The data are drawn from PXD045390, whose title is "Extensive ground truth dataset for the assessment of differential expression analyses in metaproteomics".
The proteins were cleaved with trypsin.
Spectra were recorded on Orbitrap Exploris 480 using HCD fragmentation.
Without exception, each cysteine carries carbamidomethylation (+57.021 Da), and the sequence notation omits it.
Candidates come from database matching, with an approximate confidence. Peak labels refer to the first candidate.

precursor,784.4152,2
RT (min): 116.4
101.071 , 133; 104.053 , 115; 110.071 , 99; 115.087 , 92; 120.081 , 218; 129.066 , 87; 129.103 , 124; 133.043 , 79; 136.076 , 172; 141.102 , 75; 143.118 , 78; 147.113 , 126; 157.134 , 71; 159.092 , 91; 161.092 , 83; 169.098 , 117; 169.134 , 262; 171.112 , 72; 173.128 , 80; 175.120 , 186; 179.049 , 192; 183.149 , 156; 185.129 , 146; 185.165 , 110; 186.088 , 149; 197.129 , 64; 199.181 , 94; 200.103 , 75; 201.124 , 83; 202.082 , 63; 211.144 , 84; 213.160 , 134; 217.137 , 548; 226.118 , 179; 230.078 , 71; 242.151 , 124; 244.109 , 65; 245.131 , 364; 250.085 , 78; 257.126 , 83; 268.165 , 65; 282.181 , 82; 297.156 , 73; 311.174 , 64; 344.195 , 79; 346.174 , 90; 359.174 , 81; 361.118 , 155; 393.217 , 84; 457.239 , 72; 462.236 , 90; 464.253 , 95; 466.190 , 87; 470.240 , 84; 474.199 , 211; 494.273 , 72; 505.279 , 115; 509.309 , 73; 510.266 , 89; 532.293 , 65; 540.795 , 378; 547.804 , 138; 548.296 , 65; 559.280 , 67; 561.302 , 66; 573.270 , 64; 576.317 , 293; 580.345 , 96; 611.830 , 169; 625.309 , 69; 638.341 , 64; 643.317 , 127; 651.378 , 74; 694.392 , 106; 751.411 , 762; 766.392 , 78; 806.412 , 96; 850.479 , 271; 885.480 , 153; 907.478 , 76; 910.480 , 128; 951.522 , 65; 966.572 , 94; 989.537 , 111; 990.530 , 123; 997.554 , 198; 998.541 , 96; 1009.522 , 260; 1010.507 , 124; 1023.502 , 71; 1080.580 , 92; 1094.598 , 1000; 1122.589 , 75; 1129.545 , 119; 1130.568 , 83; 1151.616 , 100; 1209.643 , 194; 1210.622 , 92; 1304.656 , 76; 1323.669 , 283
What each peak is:
y2: 161.092
y5: 346.174
y8: 559.280
b2: 244.109
b7: 643.317
b10: 910.480
b12: 1080.580
b13: 1151.616
y3-H2O: 200.103
y4-H2O: 257.126
b7-H2O: 625.309
imm. W: 159.092
Top hit: WGVSAAAPVAVAAAAGGAA
Confidence: 90%
Other candidates: none close
Modifications: none
Molecular formula: C70H110N20O21
Explained intensity: 8%
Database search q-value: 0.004
Precursor neutral mass: 1566.816 Da
Cleavage: one end was not made by the enzyme